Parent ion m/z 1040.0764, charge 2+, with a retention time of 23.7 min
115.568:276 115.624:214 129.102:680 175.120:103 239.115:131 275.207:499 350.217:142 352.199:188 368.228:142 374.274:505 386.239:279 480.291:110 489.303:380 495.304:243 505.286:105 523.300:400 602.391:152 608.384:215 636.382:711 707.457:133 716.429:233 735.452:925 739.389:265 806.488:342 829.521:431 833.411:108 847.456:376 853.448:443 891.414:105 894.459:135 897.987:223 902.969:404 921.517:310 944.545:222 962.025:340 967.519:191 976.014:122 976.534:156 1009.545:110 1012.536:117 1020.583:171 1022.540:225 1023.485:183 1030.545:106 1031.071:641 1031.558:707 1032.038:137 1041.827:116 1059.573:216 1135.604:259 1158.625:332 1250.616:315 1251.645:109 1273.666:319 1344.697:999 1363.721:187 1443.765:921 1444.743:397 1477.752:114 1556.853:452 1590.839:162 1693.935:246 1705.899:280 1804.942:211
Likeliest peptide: GVKTHLVADVDDINIDVKK
P(correct): 99%
Modifications: none | Precursor mass error: +0.5 ppm | Matched intensity: 85% | Protein's organism: Akkermansia muciniphila | Observed mass: 2078.138 Da
Ions assigned:
115.568 276 n/a
115.624 214 n/a
129.102 680 a2
175.120 103 n/a
239.115 131 internal TH
275.207 499 y2
350.217 142 internal HLV
352.199 188 internal THL
368.228 142 b4-H2O
374.274 505 y3
386.239 279 b4
480.291 110 internal KTHL
489.303 380 y4
495.304 243 a5
505.286 105 b5-H2O
523.300 400 b5
602.391 152 y5
608.384 215 a6
636.382 711 b6
707.457 133 a7
716.429 233 y6
735.452 925 b7
739.389 265 b14^2+
806.488 342 b8
829.521 431 y7
833.411 108 n/a
847.456 376 y15^2+
853.448 443 b16^2+
891.414 105 n/a
894.459 135 b17-NH3^2+
897.987 223 y16^2+
902.969 404 b17^2+
921.517 310 b9
944.545 222 y8
962.025 340 y17^2+
967.519 191 n/a
976.014 122 n/a
976.534 156 n/a
1009.545 110 n/a
1012.536 117 n/a
1020.583 171 b10
1022.540 225 n/a
1023.485 183 n/a
1030.545 106 n/a
1031.071 641 precursor-H2O^2+
1031.558 707 precursor-NH3^2+
1032.038 137 n/a
1041.827 116 n/a
1059.573 216 y9
1135.604 259 b11
1158.625 332 y10
1250.616 315 b12
1251.645 109 n/a
1273.666 319 y11
1344.697 999 y12
1363.721 187 b13
1443.765 921 y13
1444.743 397 n/a
1477.752 114 b14
1556.853 452 y14
1590.839 162 b15
1693.935 246 y15
1705.899 280 b16
1804.942 211 b17

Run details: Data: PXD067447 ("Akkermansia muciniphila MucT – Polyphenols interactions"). Material from Akkermansia muciniphila ATCC BAA-835 was analysed. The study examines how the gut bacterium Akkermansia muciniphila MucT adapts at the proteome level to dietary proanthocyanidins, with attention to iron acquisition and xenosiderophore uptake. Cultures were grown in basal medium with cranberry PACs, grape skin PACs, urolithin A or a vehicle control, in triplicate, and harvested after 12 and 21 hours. Conditions of this sample: strain: MucT (ATCC BAA-835); material: cells; medium: basal medium; treatment: vehicle control; time: 21 h. The protein sample was treated with trypsin for digestion. Measured on Orbitrap Exploris 480 (HCD).